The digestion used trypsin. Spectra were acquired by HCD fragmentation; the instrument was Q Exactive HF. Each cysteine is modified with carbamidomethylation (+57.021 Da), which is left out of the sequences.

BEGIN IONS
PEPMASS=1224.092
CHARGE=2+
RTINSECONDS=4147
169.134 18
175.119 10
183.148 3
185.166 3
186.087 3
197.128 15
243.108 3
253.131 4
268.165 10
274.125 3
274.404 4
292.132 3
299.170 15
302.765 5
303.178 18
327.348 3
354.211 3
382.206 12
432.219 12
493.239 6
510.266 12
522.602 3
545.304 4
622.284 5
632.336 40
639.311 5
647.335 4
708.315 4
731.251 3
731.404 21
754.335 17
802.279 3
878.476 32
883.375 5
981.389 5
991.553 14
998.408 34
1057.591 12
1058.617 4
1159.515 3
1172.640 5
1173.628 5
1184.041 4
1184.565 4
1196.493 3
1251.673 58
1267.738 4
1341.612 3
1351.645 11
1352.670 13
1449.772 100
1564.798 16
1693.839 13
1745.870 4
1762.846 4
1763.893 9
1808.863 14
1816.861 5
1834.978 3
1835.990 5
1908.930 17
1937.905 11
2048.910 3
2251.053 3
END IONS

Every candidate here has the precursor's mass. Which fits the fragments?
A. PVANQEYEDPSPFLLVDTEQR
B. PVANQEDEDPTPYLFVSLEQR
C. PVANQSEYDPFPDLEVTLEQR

B, sequence PVANQEDEDPTPYLFVSLEQR. Matched b and y ions by option: 11 for A, 24 for B and 10 for C.

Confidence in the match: 99%
Assignments: 175.119 [y(1)]; 303.178 [y(2)]; 432.219 [y(3)]; 545.304 [y(4)]; 632.336 [y(5)]; 731.404 [y(6)]; 878.476 [y(7)]; 991.553 [y(8)]; 1251.673 [y(10)]; 1449.772 [y(12)]; 1564.798 [y(13)]; 1693.839 [y(14)]; 1808.863 [y(15)]; 1937.905 [y(16)]; 2251.053 [y(19)]; 197.128 [b(2)]; 268.165 [b(3)]; 382.206 [b(4)]; 510.266 [b(5)]; 639.311 [b(6)]; 754.335 [b(7)]; 883.375 [b(8)]; 998.408 [b(9)]; 1196.493 [b(11)]; 493.239 [b(5)-NH3]; 622.284 [b(6)-NH3]; 981.389 [b(9)-NH3]; 169.134 [a(2)]; 354.211 [a(4)]; 186.087 [internal AN]; 243.108 [internal NQ]